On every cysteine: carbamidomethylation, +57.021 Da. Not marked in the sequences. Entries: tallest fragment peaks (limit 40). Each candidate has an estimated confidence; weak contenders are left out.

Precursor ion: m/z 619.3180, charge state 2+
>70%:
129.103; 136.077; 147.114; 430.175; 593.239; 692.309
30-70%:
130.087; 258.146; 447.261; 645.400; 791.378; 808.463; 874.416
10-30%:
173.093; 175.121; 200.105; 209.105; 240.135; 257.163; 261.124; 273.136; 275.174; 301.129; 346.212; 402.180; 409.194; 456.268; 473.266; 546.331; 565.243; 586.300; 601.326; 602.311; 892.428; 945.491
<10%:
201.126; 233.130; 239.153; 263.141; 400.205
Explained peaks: y1-H2O = 129.103, y1-NH3 = 130.087, imm(Y) = 136.077, y1 = 147.114, internal TA = 173.093, internal AQ = 200.105, internal VT = 201.126, y2-H2O = 257.163, y2-NH3 = 258.146, internal YV = 263.141, y2 = 275.174, y3 = 346.212, a3 = 402.180, b3 = 430.175, y4 = 447.261, y8++ = 473.266, y5 = 546.331, a4 = 565.243, b4 = 593.239, y6 = 645.400, b5 = 692.309, b6 = 791.378, y7 = 808.463, b7-H2O = 874.416, b7 = 892.428
Putative peptide: [+42.0106]-SYHYVVTAQK (99%)
PTMs: acetylation on the N-terminus
Calculated mass: 1236.6139 Da
Precursor mass error: +6.1 ppm
Intensity explained: 82%
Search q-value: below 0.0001
From protein: DNA damage-binding protein 1 (A0A8R2AJ91)
Position in protein: 2-11
Measured neutral mass: 1236.621 Da
Residues whose order the peaks leave open: S1-Y2

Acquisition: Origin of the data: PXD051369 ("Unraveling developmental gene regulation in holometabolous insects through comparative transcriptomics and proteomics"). Biological source: Bombyx mori. Experimental condition: material: whole animal; time: egg, freshly laid (white); stage: egg. Protease for the digest: trypsin. Spectra were acquired by HCD fragmentation; the instrument was Orbitrap Exploris 480.